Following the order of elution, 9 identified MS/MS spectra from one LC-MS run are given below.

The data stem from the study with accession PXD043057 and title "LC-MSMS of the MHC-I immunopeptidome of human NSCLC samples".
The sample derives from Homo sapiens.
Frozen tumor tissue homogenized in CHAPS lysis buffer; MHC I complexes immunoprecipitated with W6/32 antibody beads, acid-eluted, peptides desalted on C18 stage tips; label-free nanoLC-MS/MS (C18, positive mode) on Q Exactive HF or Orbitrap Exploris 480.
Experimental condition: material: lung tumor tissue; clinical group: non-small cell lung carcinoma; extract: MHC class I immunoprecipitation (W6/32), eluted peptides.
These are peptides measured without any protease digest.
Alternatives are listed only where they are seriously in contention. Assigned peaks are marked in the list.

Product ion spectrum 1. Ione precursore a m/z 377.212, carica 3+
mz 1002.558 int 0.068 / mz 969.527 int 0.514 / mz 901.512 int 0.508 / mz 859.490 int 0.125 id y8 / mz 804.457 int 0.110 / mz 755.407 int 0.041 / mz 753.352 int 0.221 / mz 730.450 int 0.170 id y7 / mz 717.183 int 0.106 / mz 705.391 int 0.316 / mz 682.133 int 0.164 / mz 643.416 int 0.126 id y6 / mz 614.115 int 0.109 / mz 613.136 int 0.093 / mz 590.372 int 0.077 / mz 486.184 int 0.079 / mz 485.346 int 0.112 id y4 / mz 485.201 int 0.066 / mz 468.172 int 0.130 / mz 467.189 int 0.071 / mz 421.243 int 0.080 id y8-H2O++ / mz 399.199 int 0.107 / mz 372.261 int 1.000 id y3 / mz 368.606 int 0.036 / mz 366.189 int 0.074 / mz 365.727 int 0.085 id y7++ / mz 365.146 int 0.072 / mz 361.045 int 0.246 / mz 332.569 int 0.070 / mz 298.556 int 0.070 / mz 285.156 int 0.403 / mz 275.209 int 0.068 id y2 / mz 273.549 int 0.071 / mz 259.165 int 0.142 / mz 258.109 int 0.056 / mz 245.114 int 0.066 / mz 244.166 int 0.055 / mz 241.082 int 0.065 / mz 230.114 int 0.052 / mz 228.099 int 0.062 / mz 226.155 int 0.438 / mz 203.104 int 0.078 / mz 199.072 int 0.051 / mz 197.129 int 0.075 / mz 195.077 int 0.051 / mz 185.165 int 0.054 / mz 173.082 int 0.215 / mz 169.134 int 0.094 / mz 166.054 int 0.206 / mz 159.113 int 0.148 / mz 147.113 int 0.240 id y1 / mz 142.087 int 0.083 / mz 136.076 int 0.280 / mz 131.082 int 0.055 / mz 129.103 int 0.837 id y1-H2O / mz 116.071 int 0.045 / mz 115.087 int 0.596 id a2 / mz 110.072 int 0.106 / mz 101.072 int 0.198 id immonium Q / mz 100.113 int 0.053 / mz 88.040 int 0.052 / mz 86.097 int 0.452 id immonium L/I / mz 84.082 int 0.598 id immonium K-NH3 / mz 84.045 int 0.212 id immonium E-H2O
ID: AAQESGTIPKK
ID confidence: secure, 99%
Mods: none
Intensity explained: 43%
Observed mass: 1128.614 Da
Order not fixed by the main ion series: A1-Q3, G6-T7

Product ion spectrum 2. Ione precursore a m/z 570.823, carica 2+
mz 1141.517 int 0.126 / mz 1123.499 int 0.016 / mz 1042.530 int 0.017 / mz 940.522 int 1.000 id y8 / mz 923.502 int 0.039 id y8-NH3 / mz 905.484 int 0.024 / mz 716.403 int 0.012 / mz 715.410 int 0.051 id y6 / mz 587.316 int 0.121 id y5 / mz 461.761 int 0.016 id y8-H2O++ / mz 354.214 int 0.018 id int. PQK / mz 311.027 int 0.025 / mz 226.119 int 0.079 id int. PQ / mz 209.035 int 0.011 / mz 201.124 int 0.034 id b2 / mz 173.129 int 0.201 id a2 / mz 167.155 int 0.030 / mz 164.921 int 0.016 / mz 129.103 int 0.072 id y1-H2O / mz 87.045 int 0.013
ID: SIPQKPQTNK
ID confidence: probable, 90%
Mods: none
Intensity explained: 85%
Observed mass: 1139.631 Da
Order not fixed by the main ion series: S1-I2, P3-Q4, P6-K10

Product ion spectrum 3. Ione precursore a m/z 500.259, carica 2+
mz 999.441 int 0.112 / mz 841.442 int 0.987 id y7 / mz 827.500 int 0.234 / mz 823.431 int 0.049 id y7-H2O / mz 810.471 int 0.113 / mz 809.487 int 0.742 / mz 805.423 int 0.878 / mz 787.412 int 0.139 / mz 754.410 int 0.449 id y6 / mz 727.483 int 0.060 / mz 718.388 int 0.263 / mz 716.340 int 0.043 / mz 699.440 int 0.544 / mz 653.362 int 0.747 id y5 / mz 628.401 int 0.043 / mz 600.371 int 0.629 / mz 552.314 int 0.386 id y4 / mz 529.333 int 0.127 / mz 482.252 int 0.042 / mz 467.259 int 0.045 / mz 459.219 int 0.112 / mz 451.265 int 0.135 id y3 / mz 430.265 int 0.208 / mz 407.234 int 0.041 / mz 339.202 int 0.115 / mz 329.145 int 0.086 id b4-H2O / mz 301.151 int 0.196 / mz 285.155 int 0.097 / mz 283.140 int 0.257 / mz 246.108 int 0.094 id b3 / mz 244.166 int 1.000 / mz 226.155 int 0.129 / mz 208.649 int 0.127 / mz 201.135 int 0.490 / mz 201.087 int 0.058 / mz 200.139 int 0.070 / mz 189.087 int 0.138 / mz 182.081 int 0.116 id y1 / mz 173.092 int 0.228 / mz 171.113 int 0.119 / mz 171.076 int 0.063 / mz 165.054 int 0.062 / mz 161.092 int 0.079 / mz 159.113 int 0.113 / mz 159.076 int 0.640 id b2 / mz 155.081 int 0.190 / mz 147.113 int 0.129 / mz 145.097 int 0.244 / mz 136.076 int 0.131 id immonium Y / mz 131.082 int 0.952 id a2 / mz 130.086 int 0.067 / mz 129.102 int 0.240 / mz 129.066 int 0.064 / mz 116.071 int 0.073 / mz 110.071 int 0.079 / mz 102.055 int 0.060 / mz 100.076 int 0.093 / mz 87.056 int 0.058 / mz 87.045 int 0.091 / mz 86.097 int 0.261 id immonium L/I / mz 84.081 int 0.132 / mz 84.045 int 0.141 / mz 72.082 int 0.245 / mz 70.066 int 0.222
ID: SASTTTLRY
ID confidence: secure, 99%
Mods: none
Intensity explained: 34%
Observed mass: 998.503 Da
Order not fixed by the main ion series: S1-A2, L7-R8
Probably mixed in: ATQVAVSVPK (2+), giving y1 147.113, b2 173.092, y2 244.166, b3 301.151, y4 430.265, y5 529.333, y6 600.371, y7 699.440, y8 827.500

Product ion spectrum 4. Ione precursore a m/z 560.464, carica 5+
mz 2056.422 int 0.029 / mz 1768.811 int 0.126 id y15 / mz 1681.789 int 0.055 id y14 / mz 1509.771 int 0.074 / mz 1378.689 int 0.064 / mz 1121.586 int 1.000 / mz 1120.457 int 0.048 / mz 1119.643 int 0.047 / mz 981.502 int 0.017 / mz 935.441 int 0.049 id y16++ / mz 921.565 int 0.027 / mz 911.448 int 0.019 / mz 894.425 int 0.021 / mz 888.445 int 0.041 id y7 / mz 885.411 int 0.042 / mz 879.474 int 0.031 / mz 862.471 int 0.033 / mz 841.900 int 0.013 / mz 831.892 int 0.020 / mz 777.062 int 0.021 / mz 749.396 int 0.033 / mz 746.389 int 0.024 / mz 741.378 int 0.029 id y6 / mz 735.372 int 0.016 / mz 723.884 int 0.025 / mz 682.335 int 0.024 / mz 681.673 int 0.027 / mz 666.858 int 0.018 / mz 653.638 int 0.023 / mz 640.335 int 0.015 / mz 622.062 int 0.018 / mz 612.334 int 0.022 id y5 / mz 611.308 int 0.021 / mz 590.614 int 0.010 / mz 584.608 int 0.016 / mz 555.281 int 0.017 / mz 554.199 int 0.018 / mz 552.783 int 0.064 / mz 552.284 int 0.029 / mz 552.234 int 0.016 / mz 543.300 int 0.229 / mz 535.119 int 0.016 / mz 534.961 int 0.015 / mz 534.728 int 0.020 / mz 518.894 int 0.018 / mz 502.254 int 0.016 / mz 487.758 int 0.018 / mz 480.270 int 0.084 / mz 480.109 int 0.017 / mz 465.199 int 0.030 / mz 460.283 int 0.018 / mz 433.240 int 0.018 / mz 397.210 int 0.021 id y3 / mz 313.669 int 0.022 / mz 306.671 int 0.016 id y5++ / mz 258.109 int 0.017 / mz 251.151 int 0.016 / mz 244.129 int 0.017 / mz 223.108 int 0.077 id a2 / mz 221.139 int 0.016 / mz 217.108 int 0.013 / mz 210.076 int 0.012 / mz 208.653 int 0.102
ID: YSKQFTSSTSYNRGDSTFESKSYK
ID confidence: probable, 90%
Mods: none
Intensity explained: 14%
Observed mass: 2797.284 Da
Order not fixed by the main ion series: Y1-S8, Y11-T17, S20-K21, S22-K24

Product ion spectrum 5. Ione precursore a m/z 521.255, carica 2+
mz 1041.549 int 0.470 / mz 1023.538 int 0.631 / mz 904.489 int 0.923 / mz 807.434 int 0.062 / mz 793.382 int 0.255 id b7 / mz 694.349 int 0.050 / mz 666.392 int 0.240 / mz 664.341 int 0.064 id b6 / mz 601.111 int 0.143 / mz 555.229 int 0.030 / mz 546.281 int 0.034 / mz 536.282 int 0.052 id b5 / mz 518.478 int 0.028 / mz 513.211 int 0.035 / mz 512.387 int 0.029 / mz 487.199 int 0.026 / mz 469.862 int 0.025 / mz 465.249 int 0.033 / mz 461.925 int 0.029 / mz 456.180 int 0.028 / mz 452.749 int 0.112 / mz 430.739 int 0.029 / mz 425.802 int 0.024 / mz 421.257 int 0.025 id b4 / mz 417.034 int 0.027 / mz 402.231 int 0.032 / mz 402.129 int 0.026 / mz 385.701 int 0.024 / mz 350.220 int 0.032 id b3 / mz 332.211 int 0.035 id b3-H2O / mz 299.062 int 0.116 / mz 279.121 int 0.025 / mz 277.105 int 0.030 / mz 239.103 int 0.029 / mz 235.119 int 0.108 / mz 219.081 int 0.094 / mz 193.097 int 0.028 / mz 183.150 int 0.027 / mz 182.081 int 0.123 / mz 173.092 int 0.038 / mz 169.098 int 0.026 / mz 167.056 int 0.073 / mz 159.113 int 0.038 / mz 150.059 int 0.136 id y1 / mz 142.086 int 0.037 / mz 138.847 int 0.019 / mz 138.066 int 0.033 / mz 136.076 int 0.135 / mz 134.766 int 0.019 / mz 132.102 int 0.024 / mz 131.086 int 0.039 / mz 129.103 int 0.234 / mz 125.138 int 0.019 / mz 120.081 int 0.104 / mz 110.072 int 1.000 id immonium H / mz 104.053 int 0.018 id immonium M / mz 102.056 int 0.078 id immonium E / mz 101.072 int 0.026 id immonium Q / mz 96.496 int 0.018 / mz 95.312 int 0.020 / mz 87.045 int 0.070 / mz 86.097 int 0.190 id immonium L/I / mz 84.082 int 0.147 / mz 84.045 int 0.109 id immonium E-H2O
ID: HVIADQEVM
ID confidence: secure, 99%
Mods: none
Intensity explained: 30%
Observed mass: 1040.495 Da
Order not fixed by the main ion series: H1-I3

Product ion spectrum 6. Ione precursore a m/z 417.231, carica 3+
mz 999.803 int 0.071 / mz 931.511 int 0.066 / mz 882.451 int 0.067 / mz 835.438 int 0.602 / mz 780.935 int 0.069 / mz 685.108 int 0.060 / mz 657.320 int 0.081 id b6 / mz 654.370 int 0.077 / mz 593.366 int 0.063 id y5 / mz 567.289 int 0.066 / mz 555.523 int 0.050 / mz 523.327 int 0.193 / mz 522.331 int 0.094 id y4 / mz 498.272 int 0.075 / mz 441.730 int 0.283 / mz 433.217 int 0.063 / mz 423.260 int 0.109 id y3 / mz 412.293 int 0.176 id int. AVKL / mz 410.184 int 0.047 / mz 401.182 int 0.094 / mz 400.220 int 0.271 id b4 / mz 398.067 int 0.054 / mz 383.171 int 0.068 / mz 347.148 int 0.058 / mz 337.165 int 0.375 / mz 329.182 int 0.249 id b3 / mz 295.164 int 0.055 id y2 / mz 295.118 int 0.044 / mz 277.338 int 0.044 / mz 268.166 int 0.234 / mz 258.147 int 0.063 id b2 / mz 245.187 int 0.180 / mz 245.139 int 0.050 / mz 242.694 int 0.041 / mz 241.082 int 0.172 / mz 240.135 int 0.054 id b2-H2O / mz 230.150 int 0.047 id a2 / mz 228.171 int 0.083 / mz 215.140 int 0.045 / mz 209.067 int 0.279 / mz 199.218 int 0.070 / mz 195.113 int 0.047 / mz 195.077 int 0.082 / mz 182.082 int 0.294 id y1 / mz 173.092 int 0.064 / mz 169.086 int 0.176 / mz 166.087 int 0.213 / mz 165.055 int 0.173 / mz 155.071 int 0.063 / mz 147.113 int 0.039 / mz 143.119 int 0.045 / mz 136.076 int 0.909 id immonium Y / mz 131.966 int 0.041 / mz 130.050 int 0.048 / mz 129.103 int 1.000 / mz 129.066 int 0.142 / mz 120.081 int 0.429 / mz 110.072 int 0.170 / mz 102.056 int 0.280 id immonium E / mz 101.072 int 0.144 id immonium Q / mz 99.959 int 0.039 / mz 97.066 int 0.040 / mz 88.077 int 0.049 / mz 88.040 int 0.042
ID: KEAAQEAVKLY
ID confidence: secure, 99%
Mods: none
Intensity explained: 31%
Observed mass: 1248.671 Da
Order not fixed by the main ion series: K1-E2, Q5-E6

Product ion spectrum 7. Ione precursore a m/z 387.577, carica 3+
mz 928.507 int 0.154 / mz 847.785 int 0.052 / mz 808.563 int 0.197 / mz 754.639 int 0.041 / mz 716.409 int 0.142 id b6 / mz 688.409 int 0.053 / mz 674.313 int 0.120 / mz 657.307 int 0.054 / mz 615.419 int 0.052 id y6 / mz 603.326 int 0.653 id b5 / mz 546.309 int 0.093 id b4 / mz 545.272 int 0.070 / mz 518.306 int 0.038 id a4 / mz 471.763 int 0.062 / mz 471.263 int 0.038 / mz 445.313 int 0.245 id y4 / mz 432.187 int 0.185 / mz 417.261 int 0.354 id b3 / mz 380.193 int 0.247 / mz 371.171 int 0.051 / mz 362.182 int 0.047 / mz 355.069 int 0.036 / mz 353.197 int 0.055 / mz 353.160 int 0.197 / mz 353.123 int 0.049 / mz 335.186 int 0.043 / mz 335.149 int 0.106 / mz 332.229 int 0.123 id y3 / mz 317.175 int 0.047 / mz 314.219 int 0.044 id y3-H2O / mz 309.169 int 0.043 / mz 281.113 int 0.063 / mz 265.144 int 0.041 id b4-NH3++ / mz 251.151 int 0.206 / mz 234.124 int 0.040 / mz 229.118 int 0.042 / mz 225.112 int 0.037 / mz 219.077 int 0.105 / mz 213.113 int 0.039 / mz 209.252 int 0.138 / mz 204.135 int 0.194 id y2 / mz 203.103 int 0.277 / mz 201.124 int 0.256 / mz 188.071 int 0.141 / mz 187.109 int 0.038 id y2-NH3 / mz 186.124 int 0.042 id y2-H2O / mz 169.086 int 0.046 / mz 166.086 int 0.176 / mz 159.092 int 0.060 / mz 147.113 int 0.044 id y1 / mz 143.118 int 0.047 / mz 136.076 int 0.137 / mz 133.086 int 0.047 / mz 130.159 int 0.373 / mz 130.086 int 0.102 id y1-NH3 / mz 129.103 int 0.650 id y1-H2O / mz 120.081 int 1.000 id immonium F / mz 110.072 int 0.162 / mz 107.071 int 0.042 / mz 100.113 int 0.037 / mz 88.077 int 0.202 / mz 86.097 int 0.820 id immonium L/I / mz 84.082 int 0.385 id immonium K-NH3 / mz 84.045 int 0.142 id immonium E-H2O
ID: RLFEGIIKGK
ID confidence: secure, 99%
Mods: none
Intensity explained: 53%
Observed mass: 1159.709 Da
Order not fixed by the main ion series: R1-F3

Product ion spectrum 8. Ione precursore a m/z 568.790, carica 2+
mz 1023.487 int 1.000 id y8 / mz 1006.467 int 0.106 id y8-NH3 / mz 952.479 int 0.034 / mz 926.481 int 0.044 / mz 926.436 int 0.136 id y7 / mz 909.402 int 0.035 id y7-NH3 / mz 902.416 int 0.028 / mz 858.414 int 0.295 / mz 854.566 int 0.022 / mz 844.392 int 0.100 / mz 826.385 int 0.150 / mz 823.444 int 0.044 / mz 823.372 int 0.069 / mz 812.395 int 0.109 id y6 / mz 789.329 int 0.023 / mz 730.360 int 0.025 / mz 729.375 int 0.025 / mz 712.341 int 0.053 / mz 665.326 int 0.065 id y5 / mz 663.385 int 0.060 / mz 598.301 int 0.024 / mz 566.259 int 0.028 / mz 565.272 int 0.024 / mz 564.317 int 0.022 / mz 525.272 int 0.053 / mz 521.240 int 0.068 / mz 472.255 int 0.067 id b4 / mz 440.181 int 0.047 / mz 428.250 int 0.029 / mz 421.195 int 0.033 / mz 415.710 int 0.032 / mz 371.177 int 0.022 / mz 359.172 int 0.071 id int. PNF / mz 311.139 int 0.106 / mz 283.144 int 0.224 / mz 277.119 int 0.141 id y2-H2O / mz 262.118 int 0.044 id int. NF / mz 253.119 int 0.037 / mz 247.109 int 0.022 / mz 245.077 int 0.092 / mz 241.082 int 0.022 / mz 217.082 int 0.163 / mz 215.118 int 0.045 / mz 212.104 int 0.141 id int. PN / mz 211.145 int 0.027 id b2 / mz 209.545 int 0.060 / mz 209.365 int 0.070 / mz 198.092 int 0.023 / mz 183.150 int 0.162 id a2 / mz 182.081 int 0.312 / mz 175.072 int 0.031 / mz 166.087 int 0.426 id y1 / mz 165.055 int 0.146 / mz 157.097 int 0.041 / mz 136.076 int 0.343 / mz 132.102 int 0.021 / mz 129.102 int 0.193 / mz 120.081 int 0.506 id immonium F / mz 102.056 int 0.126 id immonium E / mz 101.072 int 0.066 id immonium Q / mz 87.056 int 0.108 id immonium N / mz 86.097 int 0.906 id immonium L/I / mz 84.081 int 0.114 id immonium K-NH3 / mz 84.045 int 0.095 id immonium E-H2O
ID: LPNFKQNEF
ID confidence: probable, 95%
Mods: none
Intensity explained: 57%
Observed mass: 1135.565 Da
Order not fixed by the main ion series: K5-E8

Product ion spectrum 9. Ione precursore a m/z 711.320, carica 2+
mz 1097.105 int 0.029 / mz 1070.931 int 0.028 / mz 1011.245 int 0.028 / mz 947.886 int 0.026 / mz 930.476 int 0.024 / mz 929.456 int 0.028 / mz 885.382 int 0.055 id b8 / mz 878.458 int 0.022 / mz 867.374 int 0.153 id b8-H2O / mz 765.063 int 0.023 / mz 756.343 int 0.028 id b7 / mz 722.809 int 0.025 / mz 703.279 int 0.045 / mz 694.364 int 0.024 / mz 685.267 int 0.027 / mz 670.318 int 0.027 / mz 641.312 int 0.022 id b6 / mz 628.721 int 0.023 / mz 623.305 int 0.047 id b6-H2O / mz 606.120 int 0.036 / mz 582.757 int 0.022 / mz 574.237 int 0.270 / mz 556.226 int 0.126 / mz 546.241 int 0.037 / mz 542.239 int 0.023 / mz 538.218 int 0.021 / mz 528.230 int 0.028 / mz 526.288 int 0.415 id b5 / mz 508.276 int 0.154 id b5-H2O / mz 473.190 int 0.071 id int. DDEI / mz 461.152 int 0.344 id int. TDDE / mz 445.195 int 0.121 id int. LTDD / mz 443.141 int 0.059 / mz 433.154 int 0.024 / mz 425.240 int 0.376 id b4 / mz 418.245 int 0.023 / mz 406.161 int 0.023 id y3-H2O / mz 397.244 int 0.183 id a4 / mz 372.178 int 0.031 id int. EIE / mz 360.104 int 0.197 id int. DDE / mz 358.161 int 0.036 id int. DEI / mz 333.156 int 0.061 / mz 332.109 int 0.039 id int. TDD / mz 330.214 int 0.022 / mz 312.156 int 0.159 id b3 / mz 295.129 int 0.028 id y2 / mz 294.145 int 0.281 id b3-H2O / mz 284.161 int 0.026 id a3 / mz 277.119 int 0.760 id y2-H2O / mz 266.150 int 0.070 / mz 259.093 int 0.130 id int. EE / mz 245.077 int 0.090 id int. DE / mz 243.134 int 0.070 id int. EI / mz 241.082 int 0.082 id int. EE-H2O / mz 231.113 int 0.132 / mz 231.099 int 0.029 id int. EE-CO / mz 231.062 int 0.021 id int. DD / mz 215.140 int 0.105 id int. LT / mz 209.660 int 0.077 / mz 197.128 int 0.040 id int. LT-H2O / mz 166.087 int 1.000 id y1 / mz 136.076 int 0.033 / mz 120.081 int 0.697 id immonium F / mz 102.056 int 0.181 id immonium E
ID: [Gln->pyro-Glu]-QTVLTDDEIEEF
ID confidence: secure, 99%
Mods: cyclisation to pyroglutamate on the N-terminus
Intensity explained: 81%
Observed mass: 1420.625 Da
Order not fixed by the main ion series: Q1-V3, I9-E10